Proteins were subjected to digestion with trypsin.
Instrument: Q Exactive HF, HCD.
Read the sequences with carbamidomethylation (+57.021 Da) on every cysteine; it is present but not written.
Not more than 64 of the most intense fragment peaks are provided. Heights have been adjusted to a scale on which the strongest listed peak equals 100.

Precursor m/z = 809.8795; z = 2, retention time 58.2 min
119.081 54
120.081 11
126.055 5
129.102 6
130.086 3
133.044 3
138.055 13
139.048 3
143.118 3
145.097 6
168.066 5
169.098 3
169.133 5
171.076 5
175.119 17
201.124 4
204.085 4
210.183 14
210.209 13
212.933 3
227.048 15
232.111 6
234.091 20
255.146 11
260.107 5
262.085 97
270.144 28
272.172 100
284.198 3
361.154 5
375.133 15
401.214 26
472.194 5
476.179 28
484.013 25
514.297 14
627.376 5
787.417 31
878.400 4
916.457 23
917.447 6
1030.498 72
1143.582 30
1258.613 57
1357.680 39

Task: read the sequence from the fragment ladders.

In neutral form, the 2+ precursor at m/z 809.8795 has a mass of 1617.744 Da.

y ions, from the C-terminus, starting at water plus a proton (19.018):
y1 175.119: +156.101 = R
y2 272.172: +97.053 = P
y3 401.214: +129.042 = E
y4 514.297: +113.083 = L/I
y5 627.376: +113.079 = L/I
y6 787.417: +160.041 = C(+57.02)
y7 916.457: +129.040 = E
y8 1030.498: +114.041 = N
y9 1143.582: +113.084 = L/I
y10 1258.613: +115.031 = D
y11 1357.680: +99.067 = V
What is left from the last y ion to MH+: 261.07 = a gap consistent with C(+57.02) + T, or M(+15.99) + N

b ladder (N-terminus first), start = proton (1.007):
b2 262.085: +261.078 = a gap consistent with C(+57.02) + T, or M(+15.99) + N
b3 361.154: +99.069 = V
b4 476.179: +115.025 = D

So far the sequence reads [261.078 Da]VDLNECLLEPR, with masses in place of the unread parts. I and L are not distinguished.

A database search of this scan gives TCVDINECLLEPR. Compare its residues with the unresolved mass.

Gap 261.078 -> TC[Carbamidomethyl] (261.078)
Whole peptide: calculated 1617.749 Da, measured 1617.744.

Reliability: firm
Fragment ions: 133.044 (immonium C(cam)); 175.119 (y1); 232.111 (int. CV-28); 234.091 (a2); 255.146 (y2-17); 260.107 (int. CV); 262.085 (b2); 272.172 (y2); 361.154 (b3); 375.133 (int. CVD); 401.214 (y3); 476.179 (b4); 514.297 (y4); 627.376 (y5); 787.417 (y6); 916.457 (y7); 1030.498 (y8); 1143.582 (y9); 1258.613 (y10); 1357.680 (y11)